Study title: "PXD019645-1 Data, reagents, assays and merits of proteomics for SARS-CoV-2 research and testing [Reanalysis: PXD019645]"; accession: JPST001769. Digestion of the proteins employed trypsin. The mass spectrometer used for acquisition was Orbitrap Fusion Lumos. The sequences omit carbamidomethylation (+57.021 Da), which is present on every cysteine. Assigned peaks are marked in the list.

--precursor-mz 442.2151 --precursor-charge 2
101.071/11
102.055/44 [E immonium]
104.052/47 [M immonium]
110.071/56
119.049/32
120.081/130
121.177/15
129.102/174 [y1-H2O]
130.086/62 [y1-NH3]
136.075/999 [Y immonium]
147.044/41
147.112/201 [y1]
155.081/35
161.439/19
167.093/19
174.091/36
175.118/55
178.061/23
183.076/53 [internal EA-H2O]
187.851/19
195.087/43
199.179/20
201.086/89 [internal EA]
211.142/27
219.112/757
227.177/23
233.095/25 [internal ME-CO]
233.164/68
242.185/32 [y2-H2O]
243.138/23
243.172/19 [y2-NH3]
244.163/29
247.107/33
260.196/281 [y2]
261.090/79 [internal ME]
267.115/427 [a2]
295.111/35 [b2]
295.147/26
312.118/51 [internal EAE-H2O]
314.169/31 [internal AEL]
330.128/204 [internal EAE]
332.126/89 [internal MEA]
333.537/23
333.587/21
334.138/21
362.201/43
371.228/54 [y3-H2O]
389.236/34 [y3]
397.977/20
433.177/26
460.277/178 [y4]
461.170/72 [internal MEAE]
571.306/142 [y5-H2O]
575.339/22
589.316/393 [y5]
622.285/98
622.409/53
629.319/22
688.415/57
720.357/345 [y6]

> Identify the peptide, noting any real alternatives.
YMEAELK
Certainty: confident

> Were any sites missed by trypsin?
It has none.

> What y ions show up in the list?
y1, y2, y3, y4, y5 and y6.